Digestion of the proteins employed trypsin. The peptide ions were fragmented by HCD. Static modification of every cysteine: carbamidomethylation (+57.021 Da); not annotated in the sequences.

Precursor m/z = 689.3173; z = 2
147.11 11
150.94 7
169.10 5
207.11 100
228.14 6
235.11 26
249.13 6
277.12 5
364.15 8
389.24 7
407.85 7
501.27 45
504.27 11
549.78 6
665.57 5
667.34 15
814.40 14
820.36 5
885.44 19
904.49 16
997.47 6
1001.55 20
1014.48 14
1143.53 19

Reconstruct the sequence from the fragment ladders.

Taking the precursor at m/z 689.3173 with its charge of 2+, we get a neutral mass of 1376.620 Da.

y series, reading in from the C-terminus, initial value water plus a proton (19.018):
y1 147.11: +128.09 = K
y3 389.24: +242.13 = perhaps E + L/I, or K + N (order unknown)
y4 504.27: +115.03 = D
y5 667.34: +163.07 = Y
y6 814.40: +147.06 = F
y7 885.44: +71.04 = A
y8 1014.48: +129.04 = E
y9 1143.53: +129.05 = E
Mass difference, last y ion to MH+: 234.10 = perhaps A + Y, or F + S, or H + P (order unknown)

For the b series, read from the N-terminus and start from a proton (1.007):
b2 235.11: +234.10 = perhaps A + Y, or F + S, or H + P (order unknown)
b3 364.15: +129.04 = E

Result: (234.10 Da)EEAFYD(242.13 Da)K, incomplete where a mass is shown.

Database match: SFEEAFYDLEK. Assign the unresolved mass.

Gap 234.10 -> SF (234.100)
Gap 242.13 -> LE (242.127)
Calculated mass 1376.614 Da; observed 1376.620 Da.

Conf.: near certain
Marked peaks:
147.11 y1+
207.11 a2+
235.11 b2+
249.13 internal FE-CO
277.12 internal FE
364.15 b3+
389.24 y3+
504.27 y4+
667.34 y5+
814.40 y6+
885.44 y7+
1014.48 y8+
1143.53 y9+